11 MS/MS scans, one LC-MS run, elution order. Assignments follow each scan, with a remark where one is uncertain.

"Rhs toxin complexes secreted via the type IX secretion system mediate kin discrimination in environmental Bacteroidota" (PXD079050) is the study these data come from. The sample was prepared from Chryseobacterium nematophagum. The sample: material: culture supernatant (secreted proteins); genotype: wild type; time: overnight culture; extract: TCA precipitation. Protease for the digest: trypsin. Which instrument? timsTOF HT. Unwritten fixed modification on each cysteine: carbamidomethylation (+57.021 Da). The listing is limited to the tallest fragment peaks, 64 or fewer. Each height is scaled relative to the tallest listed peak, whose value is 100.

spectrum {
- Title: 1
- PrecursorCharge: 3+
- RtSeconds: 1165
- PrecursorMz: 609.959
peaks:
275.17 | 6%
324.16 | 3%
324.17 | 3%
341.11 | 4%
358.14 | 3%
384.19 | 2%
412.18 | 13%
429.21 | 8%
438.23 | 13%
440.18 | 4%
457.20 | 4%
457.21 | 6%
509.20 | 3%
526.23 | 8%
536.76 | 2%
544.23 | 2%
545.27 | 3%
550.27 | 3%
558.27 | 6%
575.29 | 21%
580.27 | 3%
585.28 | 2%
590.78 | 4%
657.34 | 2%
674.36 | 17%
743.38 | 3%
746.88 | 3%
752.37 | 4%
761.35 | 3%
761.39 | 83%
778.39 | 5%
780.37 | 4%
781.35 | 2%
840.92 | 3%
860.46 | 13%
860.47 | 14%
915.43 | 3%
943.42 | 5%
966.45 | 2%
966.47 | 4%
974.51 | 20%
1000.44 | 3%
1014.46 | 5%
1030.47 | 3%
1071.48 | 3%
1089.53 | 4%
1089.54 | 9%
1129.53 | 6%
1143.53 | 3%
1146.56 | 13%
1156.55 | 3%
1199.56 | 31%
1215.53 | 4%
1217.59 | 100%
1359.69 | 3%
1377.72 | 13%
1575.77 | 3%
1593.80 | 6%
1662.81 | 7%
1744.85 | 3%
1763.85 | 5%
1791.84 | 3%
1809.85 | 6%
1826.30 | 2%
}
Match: M[Oxidation]STDPSKVSTIDKCSR
Reliability: 90%
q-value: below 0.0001
Source protein: DUF4843 domain-containing protein (D1632_03605, A0A3M7LHJ0)
Position in protein: 228-243
Assigned peaks:
y4: 550.27
y13^2: 746.88
y6-NH3: 761.35
y6: 778.39
y15^2: 840.92
y8: 966.47
y12-H2O: 1359.69
y12: 1377.72
y14-H2O: 1575.77
y14: 1593.80
y15-H2O: 1662.81
Further peaks fit a co-eluting peptide: AGDNVSVHYAGK, charge 2, m/z 609.30; its peaks: y3 275.17, b4 358.14, y4 438.23, b5 457.21, b6 544.23, y5 575.29, y6 674.36, y7 761.39, b8 780.37, y8 860.47, b9 943.42, y9 974.51, b10 1014.46, b11 1071.48, y10 1089.53, y11 1146.56

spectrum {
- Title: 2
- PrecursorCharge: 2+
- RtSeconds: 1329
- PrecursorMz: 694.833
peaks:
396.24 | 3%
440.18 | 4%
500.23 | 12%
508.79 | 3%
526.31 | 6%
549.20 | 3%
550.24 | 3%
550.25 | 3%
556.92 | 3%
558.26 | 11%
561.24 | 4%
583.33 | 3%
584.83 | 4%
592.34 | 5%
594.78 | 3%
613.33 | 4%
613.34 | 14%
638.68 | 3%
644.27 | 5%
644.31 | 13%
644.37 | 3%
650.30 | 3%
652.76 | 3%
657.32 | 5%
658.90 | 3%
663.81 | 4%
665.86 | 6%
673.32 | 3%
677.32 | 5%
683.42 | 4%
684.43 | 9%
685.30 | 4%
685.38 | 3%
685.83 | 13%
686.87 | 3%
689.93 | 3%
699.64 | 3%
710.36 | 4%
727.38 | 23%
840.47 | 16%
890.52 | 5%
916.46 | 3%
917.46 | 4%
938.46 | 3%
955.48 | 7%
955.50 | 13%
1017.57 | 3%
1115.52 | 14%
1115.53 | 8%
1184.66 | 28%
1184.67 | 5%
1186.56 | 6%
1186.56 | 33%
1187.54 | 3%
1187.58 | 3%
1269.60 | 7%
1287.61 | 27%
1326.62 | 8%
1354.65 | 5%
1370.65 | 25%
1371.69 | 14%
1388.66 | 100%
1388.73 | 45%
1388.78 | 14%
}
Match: TTACDINSHITR
Reliability: 99%
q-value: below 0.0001
Source protein: T9SS C-terminal target domain-containing protein (D1632_00030, A0A3M7LGI3)
Position in protein: 128-139
Assigned peaks:
y4: 526.31
b5: 549.20
y9^2: 558.26
y5: 613.34
b6-H2O: 644.27
y11^2: 644.31
precursor-H2O^2: 685.83
y6-NH3: 710.36
y6: 727.38
y7: 840.47
y8: 955.50
y9: 1115.53
y10: 1186.56
y11-H2O: 1269.60
y11: 1287.61
precursor: 1388.66

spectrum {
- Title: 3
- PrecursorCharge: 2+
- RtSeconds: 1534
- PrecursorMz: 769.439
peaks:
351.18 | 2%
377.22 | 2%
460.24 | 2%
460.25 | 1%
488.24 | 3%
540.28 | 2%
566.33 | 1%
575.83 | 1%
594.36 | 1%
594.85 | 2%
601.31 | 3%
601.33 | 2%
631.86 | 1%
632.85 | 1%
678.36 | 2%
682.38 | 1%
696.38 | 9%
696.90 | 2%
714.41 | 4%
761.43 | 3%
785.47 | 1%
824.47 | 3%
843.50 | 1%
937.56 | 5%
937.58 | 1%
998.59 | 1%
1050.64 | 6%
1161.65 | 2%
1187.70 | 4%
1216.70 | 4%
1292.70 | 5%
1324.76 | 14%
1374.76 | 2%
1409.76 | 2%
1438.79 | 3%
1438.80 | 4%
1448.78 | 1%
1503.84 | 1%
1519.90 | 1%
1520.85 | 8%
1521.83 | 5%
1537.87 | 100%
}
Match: VNHHLLKGVYMVK
Reliability: 99%
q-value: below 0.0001
Assigned peaks:
b3: 351.18
y3: 377.22
a4: 460.24
b4: 488.24
y4: 540.28
y10^2: 594.36
y10^2+i: 594.85
b5: 601.33
y6: 696.38
b6: 714.41
y7: 824.47
y8: 937.56
b9: 998.59
y9: 1050.64
b10: 1161.65
y10: 1187.70
b11: 1292.70
y11: 1324.76
b12-NH3: 1374.76
y12: 1438.80
precursor: 1537.87

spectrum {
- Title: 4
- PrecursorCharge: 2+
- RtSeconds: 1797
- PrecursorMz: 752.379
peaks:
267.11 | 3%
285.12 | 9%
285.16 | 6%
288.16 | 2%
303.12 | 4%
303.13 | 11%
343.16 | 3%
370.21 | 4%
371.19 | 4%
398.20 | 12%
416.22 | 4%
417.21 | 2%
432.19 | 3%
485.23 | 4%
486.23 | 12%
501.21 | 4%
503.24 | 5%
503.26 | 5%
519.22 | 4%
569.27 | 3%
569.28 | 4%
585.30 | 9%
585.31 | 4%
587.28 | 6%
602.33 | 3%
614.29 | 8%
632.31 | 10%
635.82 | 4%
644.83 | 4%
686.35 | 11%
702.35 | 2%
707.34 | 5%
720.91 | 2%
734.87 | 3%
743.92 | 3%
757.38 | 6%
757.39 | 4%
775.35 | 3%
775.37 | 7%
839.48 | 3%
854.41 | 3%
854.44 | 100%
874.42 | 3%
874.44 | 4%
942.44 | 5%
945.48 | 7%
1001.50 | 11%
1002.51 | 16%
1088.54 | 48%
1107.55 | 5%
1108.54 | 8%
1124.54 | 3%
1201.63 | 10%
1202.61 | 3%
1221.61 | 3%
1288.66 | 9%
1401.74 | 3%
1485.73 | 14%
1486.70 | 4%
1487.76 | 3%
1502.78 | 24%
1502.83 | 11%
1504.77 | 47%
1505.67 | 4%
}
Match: TNSISFPATVSHDK
Reliability: 99%
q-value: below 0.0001
Source protein: YceI family protein (D1632_13960, A0A3M7L7F7)
Position in protein: 132-145
Assigned peaks:
b3-H2O: 285.12
internal SIS: 288.16
b3: 303.13
b4-H2O: 398.20
b4: 416.22
internal FPAT: 417.21
b5-H2O: 485.23
y4: 486.23
b5: 503.24
y5: 585.30
b6-H2O: 632.31
y12-H2O^2: 635.82
y12^2: 644.83
y6: 686.35
y7: 757.38
y8: 854.44
y9: 1001.50
y10: 1088.54
y11: 1201.63
y12: 1288.66

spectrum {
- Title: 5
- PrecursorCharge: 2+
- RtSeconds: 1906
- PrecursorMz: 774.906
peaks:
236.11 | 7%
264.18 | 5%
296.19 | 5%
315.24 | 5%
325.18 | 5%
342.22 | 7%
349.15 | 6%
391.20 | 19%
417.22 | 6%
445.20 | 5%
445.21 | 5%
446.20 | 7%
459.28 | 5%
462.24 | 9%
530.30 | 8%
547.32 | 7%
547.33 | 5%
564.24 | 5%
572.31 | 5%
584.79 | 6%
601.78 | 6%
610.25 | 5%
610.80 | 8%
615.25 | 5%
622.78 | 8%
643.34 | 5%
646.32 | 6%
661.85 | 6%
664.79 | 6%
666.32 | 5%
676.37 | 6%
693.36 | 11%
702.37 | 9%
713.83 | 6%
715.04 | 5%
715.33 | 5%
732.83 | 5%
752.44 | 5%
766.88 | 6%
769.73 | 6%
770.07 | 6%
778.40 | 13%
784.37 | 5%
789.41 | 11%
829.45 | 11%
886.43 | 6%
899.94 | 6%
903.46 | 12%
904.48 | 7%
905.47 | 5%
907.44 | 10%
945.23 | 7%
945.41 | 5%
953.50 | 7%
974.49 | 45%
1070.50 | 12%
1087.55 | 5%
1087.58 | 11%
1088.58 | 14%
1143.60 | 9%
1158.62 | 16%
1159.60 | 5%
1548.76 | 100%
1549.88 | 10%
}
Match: RSFENQVILADEK
Reliability: 90%
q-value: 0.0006
Source protein: Beta-mannosidase B (D1632_13265, A0A3M7L746)
Position in protein: 650-662
Assigned peaks:
b3: 391.20
b8: 974.49
b9: 1087.58
b9+i: 1088.58
b10: 1158.62

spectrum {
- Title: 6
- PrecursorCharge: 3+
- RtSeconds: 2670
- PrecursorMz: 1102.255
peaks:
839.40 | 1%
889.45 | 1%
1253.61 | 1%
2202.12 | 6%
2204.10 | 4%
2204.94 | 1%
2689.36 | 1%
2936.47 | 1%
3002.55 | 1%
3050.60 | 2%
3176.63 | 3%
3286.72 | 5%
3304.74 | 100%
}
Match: KQLVFSEMGAYATHNVSNIKLENNSIIVGK
Reliability: 60%
Assigned peaks:
b15^2: 839.40
b20-NH3: 2202.12
b24: 2689.36
b27: 3002.55
y29: 3176.63
precursor: 3304.74

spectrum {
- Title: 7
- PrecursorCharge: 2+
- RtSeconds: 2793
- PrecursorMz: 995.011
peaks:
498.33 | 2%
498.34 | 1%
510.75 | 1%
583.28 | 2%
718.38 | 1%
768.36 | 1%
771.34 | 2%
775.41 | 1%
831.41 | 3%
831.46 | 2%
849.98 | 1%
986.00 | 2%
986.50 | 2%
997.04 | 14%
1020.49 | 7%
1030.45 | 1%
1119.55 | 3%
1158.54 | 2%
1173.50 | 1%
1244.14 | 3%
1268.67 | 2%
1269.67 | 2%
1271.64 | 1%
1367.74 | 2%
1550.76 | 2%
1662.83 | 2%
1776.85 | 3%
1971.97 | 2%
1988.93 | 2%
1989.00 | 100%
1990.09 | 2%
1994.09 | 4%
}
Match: VIDLYNLKDFGQYADSK
Reliability: 90%
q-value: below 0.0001
Assigned peaks:
y5: 583.28
b6: 718.38
y7: 768.36
y14^2: 831.41
b7: 831.46
precursor-H2O^2: 986.00
precursor-NH3^2: 986.50
y9: 1030.45
y10: 1158.54
y11: 1271.64
y15: 1776.85
precursor: 1989.00

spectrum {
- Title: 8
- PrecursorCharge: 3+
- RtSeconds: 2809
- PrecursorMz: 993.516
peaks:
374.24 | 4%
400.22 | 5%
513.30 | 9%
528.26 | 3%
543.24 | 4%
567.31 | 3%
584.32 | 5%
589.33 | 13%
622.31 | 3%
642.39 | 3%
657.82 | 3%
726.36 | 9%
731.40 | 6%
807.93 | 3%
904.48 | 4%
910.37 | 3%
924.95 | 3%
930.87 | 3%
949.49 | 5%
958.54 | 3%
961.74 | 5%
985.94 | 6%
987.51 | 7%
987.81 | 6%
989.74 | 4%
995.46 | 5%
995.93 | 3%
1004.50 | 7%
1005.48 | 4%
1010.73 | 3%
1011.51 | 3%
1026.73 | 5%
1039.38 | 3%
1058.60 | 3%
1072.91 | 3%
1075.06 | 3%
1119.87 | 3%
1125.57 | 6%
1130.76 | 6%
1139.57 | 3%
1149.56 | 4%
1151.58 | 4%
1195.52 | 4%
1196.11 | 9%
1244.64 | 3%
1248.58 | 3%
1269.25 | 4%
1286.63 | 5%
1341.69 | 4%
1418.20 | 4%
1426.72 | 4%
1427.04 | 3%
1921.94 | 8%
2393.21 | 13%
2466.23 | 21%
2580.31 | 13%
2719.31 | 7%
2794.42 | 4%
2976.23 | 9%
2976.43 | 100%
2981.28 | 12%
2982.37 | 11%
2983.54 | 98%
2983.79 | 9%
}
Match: KGDVLAFNIVNIQDSSSNKDMITNNLK
Reliability: 90%
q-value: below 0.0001
Source protein: Uncharacterized protein (D1632_15940, A0A3M7LA08)
Position in protein: 131-157
Assigned peaks:
y3: 374.24
b4: 400.22
b5: 513.30
b6-NH3: 567.31
y5: 589.33
y13^2: 726.36
b7: 731.40
b15^2: 807.93
b9: 958.54
precursor-H2O^3: 987.51
y17: 1921.94
y22: 2466.23
b25: 2719.31

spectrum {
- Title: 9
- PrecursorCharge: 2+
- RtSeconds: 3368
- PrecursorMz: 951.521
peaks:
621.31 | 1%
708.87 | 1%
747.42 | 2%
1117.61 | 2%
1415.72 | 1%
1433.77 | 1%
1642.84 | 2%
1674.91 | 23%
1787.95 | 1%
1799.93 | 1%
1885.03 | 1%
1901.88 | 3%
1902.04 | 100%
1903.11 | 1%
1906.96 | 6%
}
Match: LNPQQAFDKLASTIDLK
Reliability: 60%
Assigned peaks:
y7: 747.42
b15: 1642.84
y15: 1674.91
precursor: 1902.04

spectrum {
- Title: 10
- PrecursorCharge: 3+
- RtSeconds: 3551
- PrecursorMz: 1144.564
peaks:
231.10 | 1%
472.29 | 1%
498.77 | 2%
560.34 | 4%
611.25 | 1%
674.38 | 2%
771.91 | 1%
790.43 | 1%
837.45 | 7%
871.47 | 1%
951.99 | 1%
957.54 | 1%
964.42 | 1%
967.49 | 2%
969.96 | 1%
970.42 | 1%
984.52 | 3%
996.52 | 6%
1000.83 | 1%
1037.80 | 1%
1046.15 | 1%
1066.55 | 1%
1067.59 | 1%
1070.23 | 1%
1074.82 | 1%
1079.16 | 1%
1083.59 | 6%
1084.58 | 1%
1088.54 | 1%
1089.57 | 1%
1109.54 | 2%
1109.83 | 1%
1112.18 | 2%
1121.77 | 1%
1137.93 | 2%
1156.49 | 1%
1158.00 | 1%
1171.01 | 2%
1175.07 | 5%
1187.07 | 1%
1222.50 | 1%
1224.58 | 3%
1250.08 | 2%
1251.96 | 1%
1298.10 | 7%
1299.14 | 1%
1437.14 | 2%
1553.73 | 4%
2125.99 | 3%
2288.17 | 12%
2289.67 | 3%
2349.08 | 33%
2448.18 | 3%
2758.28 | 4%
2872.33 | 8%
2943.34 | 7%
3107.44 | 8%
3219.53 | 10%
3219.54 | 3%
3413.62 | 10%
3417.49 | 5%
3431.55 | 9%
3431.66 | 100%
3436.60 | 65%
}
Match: LVIYANYFVPQGQFTDDSGNPHIKEEFVGF
Reliability: 90%
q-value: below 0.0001
Source protein: DUF4843 domain-containing protein (D1632_03605, A0A3M7LHJ0)
Position in protein: 245-274
Assigned peaks:
b5: 560.34
b6: 674.38
b7: 837.45
b8-NH3: 967.49
y17^2: 969.96
b8: 984.52
b9-NH3: 1066.55
b9: 1083.59
y9-NH3: 1088.54
y21^2: 1175.07
y22^2: 1224.58
y23^2: 1298.10
y27^2: 1553.73
y21: 2349.08
y22: 2448.18
y24: 2758.28
y25: 2872.33
y26: 2943.34
y28: 3219.53
precursor: 3431.66

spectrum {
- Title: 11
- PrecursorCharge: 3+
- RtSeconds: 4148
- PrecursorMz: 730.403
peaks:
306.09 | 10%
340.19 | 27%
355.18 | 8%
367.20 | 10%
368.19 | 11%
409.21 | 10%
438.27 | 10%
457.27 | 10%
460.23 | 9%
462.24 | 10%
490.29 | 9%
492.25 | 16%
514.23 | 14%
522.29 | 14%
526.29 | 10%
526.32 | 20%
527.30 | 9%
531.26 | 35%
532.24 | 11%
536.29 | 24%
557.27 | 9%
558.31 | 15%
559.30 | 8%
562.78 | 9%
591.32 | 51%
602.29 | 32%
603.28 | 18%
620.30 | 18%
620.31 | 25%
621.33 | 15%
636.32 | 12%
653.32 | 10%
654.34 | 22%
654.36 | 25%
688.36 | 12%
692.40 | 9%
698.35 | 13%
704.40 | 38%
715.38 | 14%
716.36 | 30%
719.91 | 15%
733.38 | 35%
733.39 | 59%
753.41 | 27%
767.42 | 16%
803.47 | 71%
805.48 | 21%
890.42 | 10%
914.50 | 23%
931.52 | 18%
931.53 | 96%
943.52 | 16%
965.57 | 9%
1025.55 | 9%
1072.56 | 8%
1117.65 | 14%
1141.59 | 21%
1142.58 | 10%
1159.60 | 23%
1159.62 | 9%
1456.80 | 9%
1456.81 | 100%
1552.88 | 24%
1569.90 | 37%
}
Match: ASLYNALPLESVQVLVDVMK
Reliability: 99%
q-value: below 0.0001
Source protein: Phosphoserine aminotransferase (serC, A0A3M7LCU4)
Position in protein: 332-351
Assigned peaks:
internal PLE: 340.19
y4: 492.25
internal PLESV: 526.29
b5-H2O: 531.26
b5-NH3: 532.24
y5: 591.32
b6-H2O: 602.29
b6-NH3: 603.28
b6: 620.30
internal PLESVQ: 654.34
y6: 704.40
b7-H2O: 715.38
b7-NH3: 716.36
y13-H2O^2: 719.91
b7: 733.39
y7: 803.47
y8-NH3: 914.50
y8: 931.53
b9: 943.52
b10: 1072.56
y10: 1117.65
b11-H2O: 1141.59
b11-NH3: 1142.58
b11: 1159.60
y13: 1456.81
y14-NH3: 1552.88
y14: 1569.90